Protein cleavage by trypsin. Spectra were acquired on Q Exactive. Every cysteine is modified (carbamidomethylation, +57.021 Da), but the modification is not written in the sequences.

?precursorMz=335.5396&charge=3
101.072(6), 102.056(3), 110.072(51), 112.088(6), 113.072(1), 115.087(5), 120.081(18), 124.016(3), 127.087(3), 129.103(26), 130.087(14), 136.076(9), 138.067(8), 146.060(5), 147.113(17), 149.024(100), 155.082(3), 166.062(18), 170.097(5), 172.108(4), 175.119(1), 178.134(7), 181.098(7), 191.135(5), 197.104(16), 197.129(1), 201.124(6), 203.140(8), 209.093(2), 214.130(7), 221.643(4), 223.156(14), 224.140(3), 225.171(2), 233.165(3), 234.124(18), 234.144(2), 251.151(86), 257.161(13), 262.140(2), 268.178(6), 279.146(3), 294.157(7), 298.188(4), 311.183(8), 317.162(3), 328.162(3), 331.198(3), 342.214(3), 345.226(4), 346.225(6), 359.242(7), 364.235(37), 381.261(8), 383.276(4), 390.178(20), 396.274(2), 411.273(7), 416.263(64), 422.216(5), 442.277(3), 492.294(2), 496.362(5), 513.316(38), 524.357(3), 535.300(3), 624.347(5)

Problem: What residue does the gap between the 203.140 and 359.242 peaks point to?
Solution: Subtraction gives 156.102, which matches the residue mass of arginine (R) (156.101).

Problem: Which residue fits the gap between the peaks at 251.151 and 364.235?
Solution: The peaks are 113.084 apart, matching leucine or isoleucine (L/I) with residue mass 113.084.

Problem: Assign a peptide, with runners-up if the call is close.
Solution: LHLQPGRLA 0.99

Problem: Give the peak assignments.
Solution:
101.072,Q immonium
110.072,H immonium
112.088,R-NH3 immonium
127.087,int PG-CO
155.082,int PG
203.140,y2
214.130,int GR
223.156,a2
251.151,b2
257.161,y5^2
311.183,int PGR
342.214,y3-NH3
346.225,b3-H2O
359.242,y3
364.235,b3
416.263,y4
492.294,b4
513.316,y5
624.347,y6-NH3

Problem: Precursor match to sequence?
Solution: Theory gives m/z 335.5382; the error is then +4.2 ppm.

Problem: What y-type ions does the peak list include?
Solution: y2, y3, y4 and y5.